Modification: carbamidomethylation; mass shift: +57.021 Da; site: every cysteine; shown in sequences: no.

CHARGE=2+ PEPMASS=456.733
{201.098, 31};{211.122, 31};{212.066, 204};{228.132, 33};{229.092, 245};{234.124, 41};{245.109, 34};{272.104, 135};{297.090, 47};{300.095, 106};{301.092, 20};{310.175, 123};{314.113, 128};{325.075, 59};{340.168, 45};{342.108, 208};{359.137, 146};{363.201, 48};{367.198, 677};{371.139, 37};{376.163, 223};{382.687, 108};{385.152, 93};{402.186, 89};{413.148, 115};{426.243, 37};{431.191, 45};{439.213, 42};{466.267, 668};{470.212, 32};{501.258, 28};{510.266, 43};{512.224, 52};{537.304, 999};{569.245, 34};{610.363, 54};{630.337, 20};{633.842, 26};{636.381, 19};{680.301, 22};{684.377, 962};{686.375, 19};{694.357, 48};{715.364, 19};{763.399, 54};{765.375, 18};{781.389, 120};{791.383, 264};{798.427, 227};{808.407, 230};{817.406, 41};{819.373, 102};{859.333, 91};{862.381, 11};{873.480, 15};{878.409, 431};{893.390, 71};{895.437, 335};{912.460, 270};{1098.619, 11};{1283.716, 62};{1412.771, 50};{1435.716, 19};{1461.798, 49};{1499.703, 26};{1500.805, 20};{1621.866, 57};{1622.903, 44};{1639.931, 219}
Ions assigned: y2 310.175, y3 367.198, y4 466.267, y5 537.304, y6 684.377, y7 798.427, b2 229.092, b3 376.163, y7-NH3 781.389, b2-NH3 212.066, b3-NH3 359.137, a2 201.098, precursor 912.460
Best hit: NNFAVGYK 0.99
Molecular formula: C42H61N11O12
Calculated monoisotopic mass: 911.4501 Da
Explained intensity: 54%
Cleavages seen: 6 of 7
Neutral mass: 911.451 Da
Residues the ladder does not order: Y7-K8

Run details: Sample organism: Xenopus laevis. The study asks which chromatin-bound and nuclear proteins interact with Polo-like kinase 1 during unperturbed DNA replication in Xenopus egg extracts. Sperm nuclei replicated in extract for 15 or 60 minutes were cross-linked, their chromatin was sheared, and it was immunoprecipitated with anti-Plk1 or pre-immune control serum before shotgun proteomics. Conditions of this sample: material: chromatin immunoprecipitate from sperm nuclei replicated in egg extract; extract: formaldehyde cross-linked chromatin immunoprecipitation, in-gel tryptic digest. Peptides were generated by digestion with trypsin. The instrument was TripleTOF 4600.